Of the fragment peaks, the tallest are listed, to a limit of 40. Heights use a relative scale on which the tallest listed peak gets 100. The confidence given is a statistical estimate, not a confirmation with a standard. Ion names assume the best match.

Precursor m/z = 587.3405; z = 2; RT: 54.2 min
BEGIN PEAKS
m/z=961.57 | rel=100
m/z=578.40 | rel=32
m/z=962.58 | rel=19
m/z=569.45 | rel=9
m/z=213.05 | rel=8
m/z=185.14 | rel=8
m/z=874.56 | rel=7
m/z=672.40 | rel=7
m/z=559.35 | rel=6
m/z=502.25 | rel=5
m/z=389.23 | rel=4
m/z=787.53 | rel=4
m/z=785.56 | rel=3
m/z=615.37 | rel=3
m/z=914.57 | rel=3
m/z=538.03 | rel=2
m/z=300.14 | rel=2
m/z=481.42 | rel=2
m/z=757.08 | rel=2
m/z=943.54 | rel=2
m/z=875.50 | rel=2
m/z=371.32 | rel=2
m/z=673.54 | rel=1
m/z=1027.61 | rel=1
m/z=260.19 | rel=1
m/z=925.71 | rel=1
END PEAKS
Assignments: y2 +LK 260.19 | y3 +E 389.23 | y5 +GL 559.35 | y7 +DL 787.53 | y8 +S 874.56 | y9 +S 961.57 | y9^2+ 481.42 | y10^2+ +I 538.03 | b2 +VI 213.05 | b3 +S 300.14 | b6 +SDL 615.37 | b8 +GL 785.56 | b9 +E 914.57 | b10 +L 1027.61 | y9-H2O 943.54 | a2 185.14 | p-H2O^2+ 578.40 | y8 M+1 875.50 | y9 M+1 962.58
Hits:
- VISSDLGLELK - 99%
Modified residues: none | Elemental formula: C52H92N12O18 | Precursor error: +1.0 ppm | Explained intensity: 89% | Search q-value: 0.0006 | Residues the ladder does not order: D5-L6, G7-L8

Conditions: Sample conditions: medium: YCFA medium. Digestion enzyme: trypsin. MS/MS fragmentation: CID. MS2 resolution: low (0.5 m/z tolerance).